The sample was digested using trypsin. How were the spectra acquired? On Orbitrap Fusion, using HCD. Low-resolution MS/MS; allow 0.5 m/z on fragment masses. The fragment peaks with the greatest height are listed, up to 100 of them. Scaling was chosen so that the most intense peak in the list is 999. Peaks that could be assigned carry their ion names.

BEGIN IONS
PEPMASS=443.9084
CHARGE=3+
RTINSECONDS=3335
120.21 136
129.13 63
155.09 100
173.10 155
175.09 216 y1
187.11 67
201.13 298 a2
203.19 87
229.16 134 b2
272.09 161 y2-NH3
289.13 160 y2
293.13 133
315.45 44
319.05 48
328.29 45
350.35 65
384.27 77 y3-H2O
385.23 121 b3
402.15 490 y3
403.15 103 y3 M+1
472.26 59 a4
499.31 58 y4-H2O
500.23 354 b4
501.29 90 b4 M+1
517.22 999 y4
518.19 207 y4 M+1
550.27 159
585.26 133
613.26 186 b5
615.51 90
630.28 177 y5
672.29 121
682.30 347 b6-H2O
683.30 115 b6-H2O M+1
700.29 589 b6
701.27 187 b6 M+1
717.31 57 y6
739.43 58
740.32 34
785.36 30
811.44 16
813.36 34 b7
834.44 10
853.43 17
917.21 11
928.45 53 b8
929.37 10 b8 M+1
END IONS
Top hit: DLRDLSIDLNR
Posterior probability: 99%
Other candidates: -
Modifications: none; Molecular formula: C55H96N18O20; Theoretical neutral mass: 1328.7048 Da; Mass error: -1.1 ppm; Explained intensity: 76%; Bonds covered: 9 of 10; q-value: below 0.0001; Order not shown by the fragments: D1-L2